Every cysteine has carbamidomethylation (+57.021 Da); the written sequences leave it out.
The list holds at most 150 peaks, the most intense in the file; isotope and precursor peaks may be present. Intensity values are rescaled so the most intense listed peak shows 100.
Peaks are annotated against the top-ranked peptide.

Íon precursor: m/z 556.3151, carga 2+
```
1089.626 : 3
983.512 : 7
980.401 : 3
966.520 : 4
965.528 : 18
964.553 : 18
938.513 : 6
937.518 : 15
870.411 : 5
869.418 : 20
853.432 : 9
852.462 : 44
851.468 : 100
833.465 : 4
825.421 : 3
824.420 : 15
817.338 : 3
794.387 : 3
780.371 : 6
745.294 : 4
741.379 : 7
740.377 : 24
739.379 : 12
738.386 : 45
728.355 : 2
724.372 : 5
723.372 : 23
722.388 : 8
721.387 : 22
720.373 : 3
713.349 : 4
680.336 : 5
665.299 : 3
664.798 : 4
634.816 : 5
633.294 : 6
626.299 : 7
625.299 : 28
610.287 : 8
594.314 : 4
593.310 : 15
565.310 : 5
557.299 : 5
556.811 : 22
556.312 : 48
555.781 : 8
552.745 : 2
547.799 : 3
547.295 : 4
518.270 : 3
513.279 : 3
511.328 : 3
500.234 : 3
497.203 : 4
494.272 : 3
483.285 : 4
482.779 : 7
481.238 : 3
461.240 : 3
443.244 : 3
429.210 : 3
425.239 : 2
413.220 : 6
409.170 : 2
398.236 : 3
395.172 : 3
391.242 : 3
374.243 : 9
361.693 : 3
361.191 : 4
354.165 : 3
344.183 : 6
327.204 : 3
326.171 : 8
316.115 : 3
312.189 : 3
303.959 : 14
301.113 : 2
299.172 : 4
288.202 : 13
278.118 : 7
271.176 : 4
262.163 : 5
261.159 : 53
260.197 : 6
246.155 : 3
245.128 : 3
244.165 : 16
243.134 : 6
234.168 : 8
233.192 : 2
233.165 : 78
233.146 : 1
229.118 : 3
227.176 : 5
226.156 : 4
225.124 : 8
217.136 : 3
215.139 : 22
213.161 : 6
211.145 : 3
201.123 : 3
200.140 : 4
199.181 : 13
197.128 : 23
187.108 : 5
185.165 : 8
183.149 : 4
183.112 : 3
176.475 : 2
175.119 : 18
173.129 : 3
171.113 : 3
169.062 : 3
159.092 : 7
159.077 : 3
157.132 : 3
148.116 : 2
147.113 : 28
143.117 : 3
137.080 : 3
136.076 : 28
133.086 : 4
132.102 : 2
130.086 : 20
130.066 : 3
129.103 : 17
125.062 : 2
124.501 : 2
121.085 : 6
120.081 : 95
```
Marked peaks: 147.113 -> y1, 260.197 -> y2, 391.242 -> y3, 625.299 -> y5, 738.386 -> y6, 851.468 -> y7, 964.553 -> y8, 482.779 -> y8++, 261.159 -> b2, 374.243 -> b3, 721.387 -> b6, 129.103 -> y1-H2O, 130.086 -> y1-NH3, 720.373 -> y6-H2O, 833.465 -> y7-H2O, 233.165 -> a2, 556.312 -> p++, 183.149 -> int. LP-CO, 199.181 -> int. LI-CO, 211.145 -> int. LP, 227.176 -> int. LI, 461.240 -> int. ILPD(na), 120.081 -> immonium F, 121.085 -> immonium F iso1, 148.116 -> y1 iso1, 234.168 -> a2 iso1, 262.163 -> b2 iso1, 483.285 -> y8++ iso1, 556.811 -> p++ iso1, 626.299 -> y5 iso1, 722.388 -> b6 iso1
Best hit: FLILPDMLK with a sodium ion in place of a proton (+21.982 Da) (unlocalised)
Est. probability: 90%
Protein match: Small nuclear ribonucleoprotein Sm D3 (SNRPD3, P62318)
Residues: 70-78
Organism: Homo sapiens
Precursor neutral mass: 1110.616 Da

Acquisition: The sample analysed here came from Homo sapiens. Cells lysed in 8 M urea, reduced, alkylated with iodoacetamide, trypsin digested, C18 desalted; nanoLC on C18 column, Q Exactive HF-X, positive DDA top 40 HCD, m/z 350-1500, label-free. Sample conditions: run type: blank. Digestion protease: trypsin. Fragmentation method: HCD.